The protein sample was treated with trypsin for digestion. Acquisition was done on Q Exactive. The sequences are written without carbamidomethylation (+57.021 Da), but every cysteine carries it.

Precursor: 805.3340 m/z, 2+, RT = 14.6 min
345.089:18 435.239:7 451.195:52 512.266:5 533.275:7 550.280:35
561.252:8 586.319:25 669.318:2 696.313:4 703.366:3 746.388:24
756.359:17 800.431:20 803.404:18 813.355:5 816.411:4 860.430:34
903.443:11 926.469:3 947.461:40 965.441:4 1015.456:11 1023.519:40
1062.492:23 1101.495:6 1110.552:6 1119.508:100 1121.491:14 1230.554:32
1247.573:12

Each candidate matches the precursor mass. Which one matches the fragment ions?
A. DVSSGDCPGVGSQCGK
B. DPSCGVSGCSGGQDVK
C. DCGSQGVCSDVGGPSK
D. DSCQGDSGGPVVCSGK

Candidate D: DSCQGDSGGPVVCSGK. Series b and y, matched ions: 0 for A, 0 for B, 1 for C and 8 for D.

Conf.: 0.99
Peak annotations: {"345.09": "b3-18", "451.20": "y4", "746.39": "y7", "803.40": "y8", "860.43": "y9", "947.46": "y10", "1062.49": "y11", "1101.50": "y12-18", "1119.51": "y12", "1230.55": "y13-17", "1247.57": "y13"}